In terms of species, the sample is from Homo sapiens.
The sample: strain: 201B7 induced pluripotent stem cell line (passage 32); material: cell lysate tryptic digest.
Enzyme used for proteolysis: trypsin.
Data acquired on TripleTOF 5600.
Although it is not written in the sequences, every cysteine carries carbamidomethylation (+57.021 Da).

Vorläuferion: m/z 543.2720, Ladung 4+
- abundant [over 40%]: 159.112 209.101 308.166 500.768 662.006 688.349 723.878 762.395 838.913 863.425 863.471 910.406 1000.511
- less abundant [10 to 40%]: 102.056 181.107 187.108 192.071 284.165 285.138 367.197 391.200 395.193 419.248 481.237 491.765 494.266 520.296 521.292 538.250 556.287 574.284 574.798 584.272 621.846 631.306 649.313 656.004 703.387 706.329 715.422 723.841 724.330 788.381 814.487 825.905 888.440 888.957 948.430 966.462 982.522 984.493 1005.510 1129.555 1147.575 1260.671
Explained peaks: 102.056 imm. E; 159.112 a2; 181.107 int. AH-CO; 187.108 b2; 209.101 int. AH; 419.248 y3; 481.237 int. HTIE; 491.765 y8-H2O++; 494.266 b5; 500.768 y8++; 520.296 y4; 621.846 y10-H2O++; 662.006 y17+++; 688.349 y11++; 723.878 y12++; 788.381 y13++; 825.905 b15++; 838.913 y14++; 863.471 y7; 888.440 y15++; 910.406 b9; 982.522 y8-H2O; 1000.511 y8; 1005.510 b10-H2O; 1129.555 y9-H2O; 1147.575 y9; 1260.671 y10
Best match: SVAHVTEADLFHTIETLMR
Estimated probability: 99%
Modified residues: none
Bonds covered: 12 of 18
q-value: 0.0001
Protein match: CCR4-NOT transcription complex subunit 1 (CNOT1, A5YKK6)
Species: Homo sapiens
Neutral mass: 2169.059 Da
Order taken from the database: S1-V2, A3-H4, T13-E15, L17-R19